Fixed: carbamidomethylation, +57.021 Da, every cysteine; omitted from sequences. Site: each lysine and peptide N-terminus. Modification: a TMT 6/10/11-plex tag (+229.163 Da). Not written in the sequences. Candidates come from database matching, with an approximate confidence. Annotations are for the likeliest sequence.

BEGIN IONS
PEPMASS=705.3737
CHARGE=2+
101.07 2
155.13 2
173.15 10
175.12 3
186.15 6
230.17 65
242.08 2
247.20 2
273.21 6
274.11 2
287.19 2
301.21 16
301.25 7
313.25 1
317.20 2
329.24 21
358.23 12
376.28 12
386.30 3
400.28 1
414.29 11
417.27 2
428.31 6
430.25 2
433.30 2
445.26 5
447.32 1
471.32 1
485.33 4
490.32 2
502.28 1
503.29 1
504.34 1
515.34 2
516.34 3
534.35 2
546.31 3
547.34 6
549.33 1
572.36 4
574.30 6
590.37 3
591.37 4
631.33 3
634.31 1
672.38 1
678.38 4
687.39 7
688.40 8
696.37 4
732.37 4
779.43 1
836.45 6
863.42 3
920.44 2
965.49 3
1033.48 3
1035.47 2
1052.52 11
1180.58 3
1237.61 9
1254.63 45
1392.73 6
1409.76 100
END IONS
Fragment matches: 101.07 [imm. Q] | 230.17 [intact tag] | 358.23 [b(1)+] | 376.28 [y(1)+] | 417.27 [a(2)+] | 445.26 [b(2)+] | 490.32 [y(2)+] | 546.31 [a(3)+] | 547.34 [y(3)+] | 574.30 [b(3)+] | 631.33 [b(4)+] | 678.38 [y(4)+] | 696.37 [precursor-H2O++] | 732.37 [b(5)+] | 779.43 [y(5)+] | 836.45 [y(6)+] | 863.42 [b(6)+] | 920.44 [b(7)+] | 965.49 [y(7)+] | 1052.52 [y(8)+]
Best candidate: QSEGTMGNK [almost certain]
Modifications: only the fixed ones
Molecular formula: C52[13C]8H102N14[15N]2O20S
Theoretical neutral mass: 1408.7386 Da
Error: -4.1 ppm
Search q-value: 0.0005
Organism: Cupriavidus necator
Observed mass: 1408.733 Da
Residues the ladder does not order: none

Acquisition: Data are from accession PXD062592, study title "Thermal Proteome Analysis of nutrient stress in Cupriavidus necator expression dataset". The sample analysed here came from Cupriavidus necator H16. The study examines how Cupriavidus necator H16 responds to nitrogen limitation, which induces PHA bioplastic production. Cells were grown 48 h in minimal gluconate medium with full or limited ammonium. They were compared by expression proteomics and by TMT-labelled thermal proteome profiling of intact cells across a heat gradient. Experimental condition: strain: H16; material: cells. Proteins were digested with trypsin. MS used: Q Exactive. Note that fragments of known charge are reported as if singly charged.